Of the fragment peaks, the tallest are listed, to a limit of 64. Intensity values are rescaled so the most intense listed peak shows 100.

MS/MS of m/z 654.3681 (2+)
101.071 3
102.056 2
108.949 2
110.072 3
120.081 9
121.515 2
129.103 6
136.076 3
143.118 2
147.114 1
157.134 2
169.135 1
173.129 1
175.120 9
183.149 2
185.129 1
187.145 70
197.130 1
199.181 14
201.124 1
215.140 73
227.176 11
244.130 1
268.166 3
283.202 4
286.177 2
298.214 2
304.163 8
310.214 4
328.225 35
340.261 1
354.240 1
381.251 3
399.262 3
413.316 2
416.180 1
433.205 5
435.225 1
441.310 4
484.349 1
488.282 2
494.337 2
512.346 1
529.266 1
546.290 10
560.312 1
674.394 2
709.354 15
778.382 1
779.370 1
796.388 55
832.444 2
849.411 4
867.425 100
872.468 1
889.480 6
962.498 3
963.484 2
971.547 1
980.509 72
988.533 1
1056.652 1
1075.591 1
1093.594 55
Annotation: y1 175.120, y2 304.163, y3 433.205, y4 546.290, y5 709.354, y6 796.388, y7 867.425, y8 980.509, y9 1093.594, b2 215.140, b3 328.225, b4 441.310, b5 512.346, y3-NH3 416.180, y4-NH3 529.266, y6-H2O 778.382, y7-H2O 849.411, y8-H2O 962.498, y8-NH3 963.484, y9-H2O 1075.591, b2-H2O 197.130, b3-H2O 310.214, b5-H2O 494.337, a2 187.145, a4 413.316, a5 484.349, LA-CO internal 157.134, LA internal 185.129, LL-CO internal 199.181, LL internal 227.176, LLA internal 298.214, LLL internal 340.261, LASY internal 435.225, immonium E 102.056, immonium Y 136.076
Best match: TLLLASYLEER
Reliability: very high, 99%
Calculated mass: 1306.7133 Da | Share of listed intensity explained: 89% | Cleavages seen: 9 of 10 | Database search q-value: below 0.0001 | Protein match: Uncharacterized protein (DVU_1370, Q72CB3) | Location: 129-139 | Neutral mass: 1306.722 Da | Residues the ladder does not order: T1-L2

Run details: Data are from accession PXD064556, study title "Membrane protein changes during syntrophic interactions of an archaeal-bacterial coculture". Organisms in this study: Nitratidesulfovibrio vulgaris str. Hildenborough and Methanococcus maripaludis S2. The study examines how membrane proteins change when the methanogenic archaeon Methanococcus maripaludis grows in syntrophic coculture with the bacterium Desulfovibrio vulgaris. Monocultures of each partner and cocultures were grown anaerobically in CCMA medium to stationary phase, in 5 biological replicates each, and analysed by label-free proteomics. The sample: material: whole cells; medium: CCMA medium, anaerobic, 37 °C; time: stationary phase. Enzymatic digestion was performed using trypsin. Tandem mass spectra were obtained on Orbitrap Exploris 480 by means of HCD fragmentation.